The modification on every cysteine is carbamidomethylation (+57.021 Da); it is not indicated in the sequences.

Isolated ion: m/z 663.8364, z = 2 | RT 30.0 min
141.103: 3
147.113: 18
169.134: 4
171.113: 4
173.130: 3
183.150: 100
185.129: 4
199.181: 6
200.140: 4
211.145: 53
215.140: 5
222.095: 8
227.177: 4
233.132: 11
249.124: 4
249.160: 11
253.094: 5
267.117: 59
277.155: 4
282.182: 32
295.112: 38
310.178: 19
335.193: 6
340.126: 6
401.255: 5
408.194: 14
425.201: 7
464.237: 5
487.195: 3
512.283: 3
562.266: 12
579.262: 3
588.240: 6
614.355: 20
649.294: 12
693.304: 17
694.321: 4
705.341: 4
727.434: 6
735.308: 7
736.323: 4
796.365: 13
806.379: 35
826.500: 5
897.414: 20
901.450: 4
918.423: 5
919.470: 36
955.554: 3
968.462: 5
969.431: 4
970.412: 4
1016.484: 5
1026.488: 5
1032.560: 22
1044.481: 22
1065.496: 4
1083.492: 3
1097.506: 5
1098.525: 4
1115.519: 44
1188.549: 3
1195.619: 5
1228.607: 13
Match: MYILLNDESTK
ID confidence: firm
Modified residues: none | Theoretical neutral mass: 1325.6537 Da | Mass error: +3.4 ppm | Explained intensity: 27% | Bond coverage: 8 of 10 | Order not fixed by the main ion series: S9-T10
Ions assigned:
a2 267.117
b2 295.112
y8 919.470
y9 1032.560
y1 147.113
y6 693.304
b3 408.194
y3 335.193
y4 464.237
y10 1195.619
y5 579.262

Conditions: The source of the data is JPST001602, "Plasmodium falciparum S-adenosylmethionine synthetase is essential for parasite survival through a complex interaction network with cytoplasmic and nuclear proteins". The study characterises S-adenosylmethionine synthetase (PfSAMS) of Plasmodium falciparum with a conditional knockdown and proximity-dependent biotin identification (BioID). Parasite lines expressing PfSAMS fused to GFP-BirA were biotin-labelled, and biotinylated proteins from schizonts or gametocytes were enriched on streptavidin and compared with controls to define the PfSAMS interaction network. Conditions of this sample: organism: Plasmodium falciparum; strain: NF54; extract: streptavidin pull-down of biotinylated proteins; method: nanoLC-MS/MS Orbitrap Exploris 480 DDA positive mode. The peptides result from digestion with trypsin. The peptide ions were fragmented by HCD.